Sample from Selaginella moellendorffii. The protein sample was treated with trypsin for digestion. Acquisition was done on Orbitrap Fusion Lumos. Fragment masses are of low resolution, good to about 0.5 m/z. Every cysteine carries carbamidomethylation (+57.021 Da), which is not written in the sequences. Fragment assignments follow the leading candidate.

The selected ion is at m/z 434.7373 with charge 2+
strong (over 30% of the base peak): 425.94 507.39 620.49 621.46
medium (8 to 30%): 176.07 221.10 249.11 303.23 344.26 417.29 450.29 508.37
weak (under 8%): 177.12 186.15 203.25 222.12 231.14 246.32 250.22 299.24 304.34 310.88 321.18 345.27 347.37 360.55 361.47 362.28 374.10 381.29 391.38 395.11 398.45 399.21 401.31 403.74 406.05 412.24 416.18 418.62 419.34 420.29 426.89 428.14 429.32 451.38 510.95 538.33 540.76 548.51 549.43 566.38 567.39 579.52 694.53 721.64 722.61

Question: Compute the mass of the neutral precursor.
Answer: It comes to 867.460 Da, via (m/z − 1.00728) × 2.

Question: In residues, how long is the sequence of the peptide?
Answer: Residue count: 8.

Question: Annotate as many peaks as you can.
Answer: y3 +GAR (303.23), y4 +F (450.29), y5 +G (507.39), y6 +L (620.49), y6 2+ (310.88), y7 2+ +T (361.47), b2 +FT (249.11), b4 +LG (419.34), b5 +F (566.38), b2-H2O (231.14), b3-H2O (344.26), b5-H2O (548.51), a2 (221.10), p-H2O 2+ (425.94), b4 isotope (420.29), y4 isotope (451.38), y5 isotope (508.37), b5-H2O isotope (549.43), y6 isotope (621.46)

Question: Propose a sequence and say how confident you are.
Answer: FTLGFGAR 99%

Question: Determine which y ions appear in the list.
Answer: y3, y4, y5, y6 and y7.

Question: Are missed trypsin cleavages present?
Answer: No.

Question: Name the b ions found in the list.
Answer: b2, b4 and b5.

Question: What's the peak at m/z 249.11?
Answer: You are looking at b2 at m/z 249.11, which corresponds to the first 2 residues (FT), charge 1+.